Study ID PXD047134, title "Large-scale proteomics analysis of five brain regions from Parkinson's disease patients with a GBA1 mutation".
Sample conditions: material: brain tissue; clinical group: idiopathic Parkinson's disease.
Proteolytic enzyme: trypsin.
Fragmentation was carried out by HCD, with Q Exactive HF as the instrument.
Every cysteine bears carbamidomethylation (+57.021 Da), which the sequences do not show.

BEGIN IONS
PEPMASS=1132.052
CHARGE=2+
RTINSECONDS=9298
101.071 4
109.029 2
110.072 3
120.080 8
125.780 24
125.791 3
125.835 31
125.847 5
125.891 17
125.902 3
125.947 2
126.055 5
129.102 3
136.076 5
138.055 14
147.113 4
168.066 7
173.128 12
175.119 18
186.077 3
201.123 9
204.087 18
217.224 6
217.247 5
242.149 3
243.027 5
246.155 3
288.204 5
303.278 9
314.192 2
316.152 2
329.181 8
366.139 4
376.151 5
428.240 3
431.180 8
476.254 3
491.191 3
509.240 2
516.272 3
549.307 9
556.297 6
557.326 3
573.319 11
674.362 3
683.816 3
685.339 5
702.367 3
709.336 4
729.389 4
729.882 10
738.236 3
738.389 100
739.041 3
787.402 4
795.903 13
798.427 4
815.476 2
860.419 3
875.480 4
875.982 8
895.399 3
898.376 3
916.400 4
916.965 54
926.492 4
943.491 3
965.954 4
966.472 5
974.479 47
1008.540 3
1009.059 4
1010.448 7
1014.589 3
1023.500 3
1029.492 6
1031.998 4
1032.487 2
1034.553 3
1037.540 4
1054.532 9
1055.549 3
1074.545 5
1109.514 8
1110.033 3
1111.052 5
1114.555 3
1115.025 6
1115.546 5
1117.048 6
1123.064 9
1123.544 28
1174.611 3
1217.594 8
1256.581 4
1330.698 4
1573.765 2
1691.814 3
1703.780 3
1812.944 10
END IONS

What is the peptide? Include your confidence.
SIDDLEDQLYQQLEQNRR
ID confidence: 0.99

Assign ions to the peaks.
175.119  y1+
573.319  y4+
702.367  y5+
943.491  y7+
674.362  y10++
738.389  y11++
795.903  y12++
860.419  y13++
916.965  y14++
974.479  y15++
1031.998  y16++
201.123  b2+
316.152  b3+
431.180  b4+
916.400  b8+
1029.492  b9+
314.192  y2-NH3+
428.240  y3-NH3+
556.297  y4-NH3+
685.339  y5-NH3+
798.427  y6-NH3+
926.492  y7-NH3+
1054.532  y8-NH3+
1217.594  y9-NH3+
1330.698  y10-NH3+
729.389  y11-H2O++
729.882  y11-NH3++
1573.765  y12-NH3+
787.402  y12-NH3++
965.954  y15-NH3++
1023.500  y16-NH3++
898.376  b8-H2O+
173.128  a2+
1123.064  precursor-H2O++
1123.544  precursor-NH3++
242.149  internal QL
101.071  Q immonium
136.076  Y immonium

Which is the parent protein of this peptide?
Isoform 5 of Tropomyosin alpha-1 chain (TPM1, P09493-5), residues 216 to 233.

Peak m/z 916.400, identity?
The signal at m/z 916.400 is annotated b8+: the first 8 residues (SIDDLEDQ), charge 1+.

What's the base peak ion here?
Peak m/z 738.389 -> y11++: the last 11 residues (QLYQQLEQNRR), charge 2+.

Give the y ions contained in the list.
y1, y4, y5, y7, y10, y11, y12, y13, y14, y15 and y16.